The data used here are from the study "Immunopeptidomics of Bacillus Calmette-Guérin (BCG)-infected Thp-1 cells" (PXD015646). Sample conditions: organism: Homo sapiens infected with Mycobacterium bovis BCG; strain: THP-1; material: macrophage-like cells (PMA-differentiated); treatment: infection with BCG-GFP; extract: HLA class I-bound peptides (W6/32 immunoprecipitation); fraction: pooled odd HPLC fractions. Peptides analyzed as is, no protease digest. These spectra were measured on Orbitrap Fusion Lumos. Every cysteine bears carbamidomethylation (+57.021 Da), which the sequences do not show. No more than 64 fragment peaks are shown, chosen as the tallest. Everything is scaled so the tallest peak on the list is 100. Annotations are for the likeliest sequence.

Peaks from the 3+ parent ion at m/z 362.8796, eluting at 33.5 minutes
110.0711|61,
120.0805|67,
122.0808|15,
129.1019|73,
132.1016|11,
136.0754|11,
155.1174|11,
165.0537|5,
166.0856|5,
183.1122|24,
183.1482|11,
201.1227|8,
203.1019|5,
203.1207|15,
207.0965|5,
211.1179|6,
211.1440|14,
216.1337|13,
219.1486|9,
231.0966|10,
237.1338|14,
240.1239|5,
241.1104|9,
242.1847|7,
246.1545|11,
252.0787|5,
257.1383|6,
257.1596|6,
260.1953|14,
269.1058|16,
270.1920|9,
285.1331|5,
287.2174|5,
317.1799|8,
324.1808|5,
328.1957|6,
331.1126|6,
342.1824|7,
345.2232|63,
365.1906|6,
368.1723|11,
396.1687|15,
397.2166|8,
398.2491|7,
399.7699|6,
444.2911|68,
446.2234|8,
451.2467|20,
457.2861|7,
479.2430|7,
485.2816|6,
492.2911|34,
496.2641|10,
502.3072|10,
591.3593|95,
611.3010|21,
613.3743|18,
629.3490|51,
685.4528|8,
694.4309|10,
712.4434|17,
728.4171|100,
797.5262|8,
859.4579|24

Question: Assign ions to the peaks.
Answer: 345.2232 is y3; 444.2911 is y4; 591.3593 is y5; 728.4171 is y6; 859.4579 is y7; 496.2641 is b4; 257.1596 is y2-NH3; 328.1957 is y3-NH3; 211.1440 is b2-NH3; 342.1824 is b3-NH3; 479.2430 is b4-NH3; 240.1239 is b4-NH3^2; 241.1104 is int(MH-CO); 257.1383 is int(HF-CO); 269.1058 is int(MH); 285.1331 is int(HF); 368.1723 is int(VMH); 110.0711 is imm H; 120.0805 is imm F

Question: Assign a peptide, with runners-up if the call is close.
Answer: KVMHFVARV
Reliability: confident, 99%
Further peaks fit a co-eluting peptide: RLQSKVLKL (3+), giving 132.1016 is y1; 260.1953 is y2; 270.1920 is b2; 398.2491 is b3; 485.2816 is b4; 613.3743 is b5; 712.4434 is b6